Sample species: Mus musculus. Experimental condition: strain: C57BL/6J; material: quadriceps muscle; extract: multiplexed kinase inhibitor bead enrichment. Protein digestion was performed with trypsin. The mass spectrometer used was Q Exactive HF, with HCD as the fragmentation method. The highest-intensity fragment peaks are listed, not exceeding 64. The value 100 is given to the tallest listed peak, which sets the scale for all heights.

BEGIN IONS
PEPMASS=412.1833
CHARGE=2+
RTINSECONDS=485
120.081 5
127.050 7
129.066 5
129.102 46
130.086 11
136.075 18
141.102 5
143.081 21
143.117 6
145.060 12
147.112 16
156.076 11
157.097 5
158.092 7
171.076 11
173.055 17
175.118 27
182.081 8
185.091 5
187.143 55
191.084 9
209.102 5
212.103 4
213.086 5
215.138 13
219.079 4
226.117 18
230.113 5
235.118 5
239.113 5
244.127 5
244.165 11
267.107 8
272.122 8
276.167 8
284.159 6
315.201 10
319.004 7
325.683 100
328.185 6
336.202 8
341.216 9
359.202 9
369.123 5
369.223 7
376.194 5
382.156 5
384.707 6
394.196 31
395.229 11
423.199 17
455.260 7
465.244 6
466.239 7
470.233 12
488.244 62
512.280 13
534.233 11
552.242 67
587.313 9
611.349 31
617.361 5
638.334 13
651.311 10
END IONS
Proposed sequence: DGVEM[+15.9949]TR
Match confidence: 99%
Chemical formula: C31H54N10O14S; Error: -2.6 ppm; Bonds covered: 5 of 6; Source protein: Myosin-binding protein C, fast-type (Mybpc2, Q5XKE0); Residues: 376-382; Organism: Mus musculus; Neutral mass: 822.352 Da; Order not fixed by the main ion series: D1-G2
Marked peaks: y1 = 175.12; y2 = 276.17; y3 = 423.20; y4 = 552.24; y5 = 651.31; b2 = 173.06; b3 = 272.12; y1-NH3 = 158.09; y3-CH4SO = 359.20; y4-CH4SO = 488.24; y4-H2O = 534.23; y5-CH4SO = 587.31; a2 = 145.06; a3 = 244.13